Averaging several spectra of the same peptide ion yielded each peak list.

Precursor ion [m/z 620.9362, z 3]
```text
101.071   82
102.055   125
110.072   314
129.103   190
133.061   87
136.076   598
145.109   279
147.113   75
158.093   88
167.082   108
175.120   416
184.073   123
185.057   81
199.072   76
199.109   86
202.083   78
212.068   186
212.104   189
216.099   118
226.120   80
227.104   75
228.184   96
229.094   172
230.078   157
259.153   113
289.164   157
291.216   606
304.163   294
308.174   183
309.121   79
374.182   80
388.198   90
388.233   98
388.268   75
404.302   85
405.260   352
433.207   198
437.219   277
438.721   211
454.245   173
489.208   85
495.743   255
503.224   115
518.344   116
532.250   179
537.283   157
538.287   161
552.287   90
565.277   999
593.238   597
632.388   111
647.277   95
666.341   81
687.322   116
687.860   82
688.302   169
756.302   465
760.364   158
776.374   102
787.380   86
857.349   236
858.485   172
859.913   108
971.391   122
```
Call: (itraq4)-YEQPNNNTYC(cam)EER
Confidence in the match: 99%
Not ruled out: none
Matched intensity: 49%
Bond coverage: 11 of 12
Order not shown by the fragments: P4-N5
Labelled peaks:
```text
101.071   82 (imm(Q))
102.055   125 (imm(E))
110.072   314 (?)
129.103   190 (?)
133.061   87 (?)
136.076   598 (imm(Y))
145.109   279 (whole tag)
147.113   75 (?)
158.093   88 (y1-NH3)
167.082   108 (?)
175.120   416 (y1)
184.073   123 (?)
185.057   81 (?)
199.072   76 (?)
199.109   86 (?)
202.083   78 (?)
212.068   186 (?)
212.104   189 (int(PN))
216.099   118 (int(NT))
226.120   80 (int(QP))
227.104   75 (?)
228.184   96 (?)
229.094   172 (int(NN))
230.078   157 (?)
259.153   113 (?)
289.164   157 (?)
291.216   606 (?)
304.163   294 (y2)
308.174   183 (b1)
309.121   79 (?)
374.182   80 (?)
388.198   90 (?)
388.233   98 (?)
388.268   75 (?)
404.302   85 (?)
405.260   352 (?)
433.207   198 (y3)
437.219   277 (b2)
438.721   211 (?)
454.245   173 (?)
489.208   85 (?)
495.743   255 (?)
503.224   115 (?)
518.344   116 (?)
532.250   179 (?)
537.283   157 (a3)
538.287   161 (?)
552.287   90 (?)
565.277   999 (b3)
593.238   597 (y4)
632.388   111 (?)
647.277   95 (?)
666.341   81 (?)
687.322   116 (?)
687.860   82 (?)
688.302   169 (?)
756.302   465 (y5)
760.364   158 (?)
776.374   102 (b5)
787.380   86 (?)
857.349   236 (y6)
858.485   172 (?)
859.913   108 (?)
971.391   122 (y7)
```

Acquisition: The material is from Plasmodium falciparum. Fragment ions were generated by HCD.